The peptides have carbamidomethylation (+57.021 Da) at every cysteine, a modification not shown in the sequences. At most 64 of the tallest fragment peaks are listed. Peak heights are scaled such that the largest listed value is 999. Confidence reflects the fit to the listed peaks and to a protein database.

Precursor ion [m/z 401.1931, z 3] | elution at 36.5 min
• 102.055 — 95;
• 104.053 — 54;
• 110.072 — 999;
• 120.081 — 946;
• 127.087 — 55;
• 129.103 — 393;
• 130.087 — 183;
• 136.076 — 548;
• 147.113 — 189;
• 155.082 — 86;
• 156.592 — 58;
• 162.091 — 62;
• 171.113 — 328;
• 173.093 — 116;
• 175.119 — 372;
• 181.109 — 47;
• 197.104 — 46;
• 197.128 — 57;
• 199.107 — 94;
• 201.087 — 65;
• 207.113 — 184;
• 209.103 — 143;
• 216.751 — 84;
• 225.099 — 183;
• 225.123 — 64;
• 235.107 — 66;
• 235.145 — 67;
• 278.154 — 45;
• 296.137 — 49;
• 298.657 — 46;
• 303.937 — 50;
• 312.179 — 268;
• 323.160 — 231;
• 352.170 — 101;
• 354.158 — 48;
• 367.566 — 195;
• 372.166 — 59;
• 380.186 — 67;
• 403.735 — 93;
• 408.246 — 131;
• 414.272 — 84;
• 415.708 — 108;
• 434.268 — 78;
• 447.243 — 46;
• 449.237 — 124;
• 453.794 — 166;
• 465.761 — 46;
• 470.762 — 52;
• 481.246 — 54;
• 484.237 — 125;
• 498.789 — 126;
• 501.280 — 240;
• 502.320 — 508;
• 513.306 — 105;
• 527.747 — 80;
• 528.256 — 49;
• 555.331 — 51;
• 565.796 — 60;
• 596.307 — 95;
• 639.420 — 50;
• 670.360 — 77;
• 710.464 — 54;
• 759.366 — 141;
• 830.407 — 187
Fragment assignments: 110.072 -> H immonium, 120.081 -> F immonium, 136.076 -> Y immonium, 156.592 -> y2++, 175.119 -> y1+, 181.109 -> internal HA-CO, 197.104 -> internal SH-CO, 207.113 -> a2+, 209.103 -> internal HA, 225.099 -> internal SH, 225.123 -> y3++, 235.107 -> b2+, 296.137 -> internal SHA, 298.657 -> y4++, 312.179 -> y2+, 323.160 -> y7+++, 352.170 -> y8+++, 354.158 -> b3-H2O+, 372.166 -> b3+, 380.186 -> y5++, 415.708 -> y6++, 449.237 -> y3+, 484.237 -> y7++, 527.747 -> y8++, 596.307 -> y4+, 759.366 -> y5+, 830.407 -> y6+
Likeliest peptide: FSHAYFHHR (confidence 0.99)
Error: -0.2 ppm
Explained intensity: 56%
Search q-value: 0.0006
From protein: MOB-like protein phocein (Mob4, Q6PEB6)
Cleavage: one end was not made by the enzyme

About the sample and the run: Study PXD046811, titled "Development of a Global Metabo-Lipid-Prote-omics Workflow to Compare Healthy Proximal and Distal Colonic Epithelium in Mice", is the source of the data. The biological material was derived from Mus musculus. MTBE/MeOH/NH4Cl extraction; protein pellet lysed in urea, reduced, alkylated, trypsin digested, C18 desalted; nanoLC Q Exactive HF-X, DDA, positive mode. Conditions of this sample: genotype: wild type; health: healthy. Digestion of the proteins employed trypsin. Setup: Q Exactive HF-X, HCD.